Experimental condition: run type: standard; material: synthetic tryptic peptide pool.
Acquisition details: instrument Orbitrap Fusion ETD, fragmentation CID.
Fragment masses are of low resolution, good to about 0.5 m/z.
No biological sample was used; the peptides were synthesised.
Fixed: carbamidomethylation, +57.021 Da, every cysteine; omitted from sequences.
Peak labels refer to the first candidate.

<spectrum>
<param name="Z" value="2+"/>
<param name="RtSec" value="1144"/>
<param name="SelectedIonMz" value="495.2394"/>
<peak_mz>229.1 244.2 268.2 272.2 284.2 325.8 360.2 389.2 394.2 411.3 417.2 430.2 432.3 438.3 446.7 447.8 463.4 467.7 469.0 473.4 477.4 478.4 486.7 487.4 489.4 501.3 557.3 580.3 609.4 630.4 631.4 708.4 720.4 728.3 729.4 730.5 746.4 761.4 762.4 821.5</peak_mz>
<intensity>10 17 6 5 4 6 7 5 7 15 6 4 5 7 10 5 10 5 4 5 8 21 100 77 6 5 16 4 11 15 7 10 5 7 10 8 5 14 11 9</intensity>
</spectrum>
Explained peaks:
- 486.7: precursor-H2O 2+
- 244.2: y(2)
- 630.4: y(6)
- 761.4: y(7)
- 729.4: b(7)-NH3
- 229.1: b(2)
- 631.4: y(6) M+1
- 438.3: y(8) 2+
- 728.3: b(7)-H2O
- 360.2: b(3)
- 746.4: b(7)
- 501.3: y(5)
- 430.2: y(4)
Ranked matches:
  NNMEASVPK, probability 0.99
Modified residues: none; Theoretical neutral mass: 988.4648 Da; Mass error: -0.5 ppm; Bonds covered: 6 of 8; Order taken from the database: S6-V7, P8-K9